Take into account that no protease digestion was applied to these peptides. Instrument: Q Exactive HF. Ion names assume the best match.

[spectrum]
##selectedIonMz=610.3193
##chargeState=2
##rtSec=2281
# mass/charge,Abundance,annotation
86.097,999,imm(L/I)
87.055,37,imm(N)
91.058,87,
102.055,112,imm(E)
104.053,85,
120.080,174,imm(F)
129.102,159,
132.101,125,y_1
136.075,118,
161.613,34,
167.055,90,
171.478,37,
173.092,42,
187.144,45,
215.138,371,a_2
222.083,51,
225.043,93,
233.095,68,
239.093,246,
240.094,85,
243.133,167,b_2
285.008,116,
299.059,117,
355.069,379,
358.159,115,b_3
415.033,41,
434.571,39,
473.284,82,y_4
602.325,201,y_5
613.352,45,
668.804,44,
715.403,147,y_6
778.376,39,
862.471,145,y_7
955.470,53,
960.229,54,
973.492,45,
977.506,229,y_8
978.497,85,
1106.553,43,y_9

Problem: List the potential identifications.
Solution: LEDFIENARL (confidence 0.99)

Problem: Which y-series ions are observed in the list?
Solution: y1, y4, y5, y6, y7, y8 and y9.

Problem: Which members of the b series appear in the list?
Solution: b2 and b3.

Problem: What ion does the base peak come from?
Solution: At m/z 86.097 the ion is imm(L/I), which denotes the immonium ion of leucine or isoleucine.

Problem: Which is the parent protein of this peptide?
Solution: Eukaryotic translation initiation factor 3 subunit E (EIF3E, P60228), residues 329 to 338.